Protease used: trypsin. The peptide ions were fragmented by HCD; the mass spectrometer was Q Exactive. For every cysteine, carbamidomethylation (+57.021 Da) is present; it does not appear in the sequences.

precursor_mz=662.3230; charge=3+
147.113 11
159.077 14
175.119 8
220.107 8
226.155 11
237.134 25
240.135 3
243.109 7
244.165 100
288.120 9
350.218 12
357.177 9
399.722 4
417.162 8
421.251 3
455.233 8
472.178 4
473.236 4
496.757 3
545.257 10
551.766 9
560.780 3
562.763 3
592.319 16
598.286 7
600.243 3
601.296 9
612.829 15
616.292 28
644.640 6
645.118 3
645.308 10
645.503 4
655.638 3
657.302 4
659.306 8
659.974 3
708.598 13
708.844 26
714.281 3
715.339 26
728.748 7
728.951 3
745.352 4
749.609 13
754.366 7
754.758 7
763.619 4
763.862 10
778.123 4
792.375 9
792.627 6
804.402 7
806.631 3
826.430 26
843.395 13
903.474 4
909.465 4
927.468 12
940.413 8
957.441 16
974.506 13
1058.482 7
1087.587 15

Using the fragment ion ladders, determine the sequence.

A neutral mass of 1983.947 Da follows from the precursor at m/z 662.3230 with charge 3+.

y ions, from the C-terminus, starting at water plus a proton (19.018):
y1 147.113: +128.095 = K
y2 244.165: +97.052 = P
y4 473.236: +229.071 = perhaps D + N (order unknown)
y5 601.296: +128.060 = Q
y6 715.339: +114.043 = N
y7 843.395: +128.056 = Q
y8 957.441: +114.046 = N
y9 1058.482: +101.041 = T
MH+ exceeds the last y ion by 926.47, corresponding to an open gap

b ions, from the N-terminus, starting at a proton (1.007):
b2 159.077: +158.070 = perhaps A + S, or G + T (order unknown)
b3 288.120: +129.043 = E
b4 417.162: +129.042 = E
b5 545.257: +128.095 = K
b6 616.292: +71.035 = A
b8 826.430: +210.138 = perhaps L/I + P (order unknown)
b9 927.468: +101.038 = T

Reading, N- to C-terminus: <158.070>EEKA<210.138>TTNQNQ<229.071>PK (unresolved stretches are given as masses).

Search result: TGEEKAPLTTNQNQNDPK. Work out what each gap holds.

Gap 158.070 -> TG (158.069)
Gap 210.138 -> PL (210.137)
Gap 229.071 -> ND (229.070)
Its calculated mass is 1983.950 Da, and the precursor gives 1983.947.

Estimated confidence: high
Peak labels:
147.113 → y1
244.165 → y2
473.236 → y4
601.296 → y5
715.339 → y6
843.395 → y7
957.441 → y8
1058.482 → y9
159.077 → b2
288.120 → b3
417.162 → b4
545.257 → b5
616.292 → b6
357.177 → b7^2
826.430 → b8
927.468 → b9
226.155 → y2-18
940.413 → y8-17
598.286 → b6-18
909.465 → b9-18
243.109 → NQ internal
472.178 → NQND internal